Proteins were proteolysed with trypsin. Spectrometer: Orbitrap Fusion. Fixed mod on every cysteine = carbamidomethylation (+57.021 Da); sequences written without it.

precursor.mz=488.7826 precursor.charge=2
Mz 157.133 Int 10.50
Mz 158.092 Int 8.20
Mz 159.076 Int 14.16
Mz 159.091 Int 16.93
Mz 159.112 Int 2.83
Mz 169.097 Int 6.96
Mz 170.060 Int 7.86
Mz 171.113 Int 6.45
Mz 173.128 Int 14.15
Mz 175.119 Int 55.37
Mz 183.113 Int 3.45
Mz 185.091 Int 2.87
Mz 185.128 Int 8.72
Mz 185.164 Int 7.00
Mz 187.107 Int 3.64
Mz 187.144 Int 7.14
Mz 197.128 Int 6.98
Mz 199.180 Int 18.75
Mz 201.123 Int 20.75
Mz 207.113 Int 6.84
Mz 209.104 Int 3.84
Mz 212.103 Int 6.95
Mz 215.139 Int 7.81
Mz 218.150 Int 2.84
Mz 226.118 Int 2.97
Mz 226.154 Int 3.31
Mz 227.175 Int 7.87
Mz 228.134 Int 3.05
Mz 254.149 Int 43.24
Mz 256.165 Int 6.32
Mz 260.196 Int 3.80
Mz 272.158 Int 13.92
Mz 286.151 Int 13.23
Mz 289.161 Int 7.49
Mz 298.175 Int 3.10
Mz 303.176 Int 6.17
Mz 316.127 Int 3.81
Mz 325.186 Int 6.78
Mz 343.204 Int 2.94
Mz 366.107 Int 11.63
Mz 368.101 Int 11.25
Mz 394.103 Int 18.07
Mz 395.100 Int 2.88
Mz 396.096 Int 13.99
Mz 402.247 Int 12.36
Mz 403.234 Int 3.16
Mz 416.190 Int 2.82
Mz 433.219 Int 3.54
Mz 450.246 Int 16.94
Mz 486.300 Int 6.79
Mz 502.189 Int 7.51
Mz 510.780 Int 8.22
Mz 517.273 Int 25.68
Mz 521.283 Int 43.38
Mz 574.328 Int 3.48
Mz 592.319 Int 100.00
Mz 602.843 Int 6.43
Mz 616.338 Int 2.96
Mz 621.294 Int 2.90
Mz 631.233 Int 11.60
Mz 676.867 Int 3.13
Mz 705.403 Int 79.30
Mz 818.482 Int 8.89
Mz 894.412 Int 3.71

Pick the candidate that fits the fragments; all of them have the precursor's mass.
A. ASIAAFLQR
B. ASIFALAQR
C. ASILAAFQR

It's C: ASILAAFQR. Count of matched b and y ions: 7 for A, 6 for B and 9 for C.

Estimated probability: 0.99
Fragment matches:
* 157.133 = int LA-CO
* 158.092 = y1-NH3
* 159.076 = b2
* 173.128 = int SI-CO
* 175.119 = y1
* 183.113 = int SI-H2O
* 185.128 = int LA
* 199.180 = int IL-CO
* 201.123 = int SI
* 227.175 = int IL
* 254.149 = b3-H2O
* 256.165 = int LAA
* 272.158 = b3
* 286.151 = y2-NH3
* 303.176 = y2
* 403.234 = int LAAF
* 433.219 = y3-NH3
* 450.246 = y3
* 521.283 = y4
* 592.319 = y5
* 705.403 = y6
* 818.482 = y7